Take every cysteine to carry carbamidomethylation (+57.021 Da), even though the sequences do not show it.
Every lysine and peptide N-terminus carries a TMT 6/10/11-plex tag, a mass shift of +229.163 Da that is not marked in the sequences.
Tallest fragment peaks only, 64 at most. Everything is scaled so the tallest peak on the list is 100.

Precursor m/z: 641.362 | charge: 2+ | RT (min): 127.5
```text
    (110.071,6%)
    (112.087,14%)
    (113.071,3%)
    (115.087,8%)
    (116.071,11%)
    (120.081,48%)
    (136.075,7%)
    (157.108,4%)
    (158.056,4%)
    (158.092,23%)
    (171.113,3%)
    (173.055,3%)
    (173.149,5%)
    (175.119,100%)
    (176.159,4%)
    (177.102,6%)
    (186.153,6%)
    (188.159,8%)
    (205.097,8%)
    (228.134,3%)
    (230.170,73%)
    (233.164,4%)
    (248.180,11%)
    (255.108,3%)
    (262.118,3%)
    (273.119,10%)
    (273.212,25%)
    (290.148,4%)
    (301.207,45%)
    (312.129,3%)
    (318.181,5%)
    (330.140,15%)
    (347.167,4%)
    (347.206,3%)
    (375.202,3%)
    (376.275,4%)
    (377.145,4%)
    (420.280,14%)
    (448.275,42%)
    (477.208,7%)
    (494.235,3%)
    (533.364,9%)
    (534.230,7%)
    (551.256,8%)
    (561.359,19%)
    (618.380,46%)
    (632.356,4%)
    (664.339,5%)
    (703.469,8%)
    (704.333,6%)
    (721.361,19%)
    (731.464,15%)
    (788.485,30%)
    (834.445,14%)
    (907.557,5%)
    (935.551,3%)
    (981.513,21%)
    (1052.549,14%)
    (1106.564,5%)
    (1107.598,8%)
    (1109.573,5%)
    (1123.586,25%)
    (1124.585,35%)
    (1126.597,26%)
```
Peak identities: imm. R-NH3 112.087; imm. F 120.081; y1-H2O 157.108; y1-NH3 158.092; int. IG 171.113; int. GD 173.055; y1 175.119; int. GF-CO 177.102; int. GF 205.097; int. GLG 228.134; whole tag 230.170; int. GFG 262.118; y2-NH3 273.119; a1 273.212; y2 290.148; b1 301.207; int. FIG 318.181; y3-NH3 330.140; y3 347.167; int. GLGF 375.202; int. GFGD 377.145; a2 420.280; b2 448.275; y4-NH3 477.208; y4 494.235; a3 533.364; y5-NH3 534.230; y5 551.256; b3 561.359; b4 618.380; parent-H2O++ 632.356; y6 664.339; a5 703.469; y7-NH3 704.333; y7 721.361; b5 731.464; b6 788.485; y8 834.445; a7 907.557; b7 935.551; y9 981.513; b9 1107.598
Best candidate: AFIGLGFGDR (99%)
Theoretical neutral mass: 1280.7080 Da | Intensity explained: 78% | Bonds covered: 9 of 9 | Species: Mus musculus | Order not shown by the fragments: none

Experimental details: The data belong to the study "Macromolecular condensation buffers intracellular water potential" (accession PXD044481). Origin (species): Mus musculus. Sample details: material: primary lung fibroblasts; tmt channels: control, hypoosmotic, hyperosmotic, low temperature, high temperature (duplicates) mixed in one run. Digestion was done with trypsin. Recorded with HCD fragmentation (instrument: Q Exactive).